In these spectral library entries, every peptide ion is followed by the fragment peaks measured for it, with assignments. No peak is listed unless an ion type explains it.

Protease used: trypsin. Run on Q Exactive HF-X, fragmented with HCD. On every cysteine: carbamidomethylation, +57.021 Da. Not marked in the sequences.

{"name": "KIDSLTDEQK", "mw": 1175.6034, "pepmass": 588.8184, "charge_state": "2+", "peakList": {"101.073": [17, "imm. Q"], "129.104": [100, "y1-H2O"], "130.088": [16, "y1-NH3"], "147.115": [26, "y1"], "257.164": [22, "y2-H2O"], "258.147": [15, "y2-NH3"], "275.175": [10, "y2"], "386.211": [18, "y3-H2O"], "459.219": [48, "y8-H2O 2+"], "468.225": [10, "y8 2+"], "580.299": [20, "parent-NH3 2+"], "820.416": [15, "y7"], "917.433": [19, "y8-H2O"], "935.444": [93, "y8"], "1048.532": [18, "y9"]}}
Confidence in the match: 0.99

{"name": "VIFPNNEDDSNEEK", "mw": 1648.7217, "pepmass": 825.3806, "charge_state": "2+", "peakList": {"120.083": [30, "imm. F"], "129.104": [7, "y1-H2O"], "147.115": [11, "y1"], "185.167": [58, "a2"], "212.106": [12, "internal-PN"], "213.163": [95, "b2"], "217.136": [5, "internal-FP-CO"], "245.132": [4, "internal-FP"], "258.148": [6, "y2-H2O"], "276.159": [11, "y2"], "360.233": [9, "b3"], "455.195": [4, "internal-PNNE"], "570.223": [4, "internal-PNNED"], "606.281": [15, "y5"], "636.759": [4, "y11-H2O 2+"], "637.254": [17, "y11-NH3 2+"], "645.766": [100, "y11 2+"], "710.790": [12, "y12-NH3 2+"], "719.301": [86, "y12 2+"], "721.308": [9, "y6"], "836.336": [12, "y7"], "965.382": [7, "y8"], "1079.427": [15, "y9"], "1193.470": [18, "y10"], "1273.492": [7, "y11-NH3"], "1290.526": [70, "y11"], "1437.598": [15, "y12"]}}
Confidence in the match: 0.99